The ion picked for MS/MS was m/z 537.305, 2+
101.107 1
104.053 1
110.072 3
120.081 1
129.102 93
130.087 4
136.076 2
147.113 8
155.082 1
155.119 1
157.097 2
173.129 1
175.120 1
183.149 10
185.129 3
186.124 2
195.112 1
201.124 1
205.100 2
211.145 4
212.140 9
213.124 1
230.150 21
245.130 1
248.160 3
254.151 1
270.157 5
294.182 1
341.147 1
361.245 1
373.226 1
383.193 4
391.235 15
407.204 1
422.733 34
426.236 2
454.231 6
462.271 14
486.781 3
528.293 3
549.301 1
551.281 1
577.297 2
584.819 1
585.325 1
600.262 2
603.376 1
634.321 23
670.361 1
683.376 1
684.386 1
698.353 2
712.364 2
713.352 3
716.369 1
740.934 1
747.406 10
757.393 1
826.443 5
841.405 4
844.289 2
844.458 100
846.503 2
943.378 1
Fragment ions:
- y1, 147.113
- y2, 294.182
- y3, 391.235
- y4, 462.271
- y5, 577.297
- y6, 634.321
- y7, 747.406
- y8, 844.458
- y8^2, 422.733
- y9^2, 486.781
- b2, 230.150
- b7, 683.376
- y1-H2O, 129.102
- y1-NH3, 130.087
- y3-H2O, 373.226
- y8-H2O, 826.443
- b2-H2O, 212.140
- b2-NH3, 213.124
- internal PI-CO, 183.149
- internal PI, 211.145
- internal PF, 245.130
- internal GDAP, 341.147
- internal PIGD, 383.193
- internal PIGDA, 454.231
- internal PIGDAP, 551.281
- immonium K, 101.107
- immonium F, 120.081
Proposed sequence: TKPIGDAPFK
How sure: 0.99
Monoisotopic mass: 1072.5917 Da; Backbone bonds with an ion: 9 of 9; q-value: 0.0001; Precursor neutral mass: 1072.595 Da; Order taken from the database: none

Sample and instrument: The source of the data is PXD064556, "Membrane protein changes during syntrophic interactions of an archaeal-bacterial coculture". Organisms in this study: Nitratidesulfovibrio vulgaris str. Hildenborough and Methanococcus maripaludis S2. Conditions of this sample: treatment: monoculture; material: whole cells; medium: CCMA medium, anaerobic, 37 °C; time: stationary phase. The sample was digested using trypsin. The mass spectrometer used was Orbitrap Exploris 480, with HCD as the fragmentation method.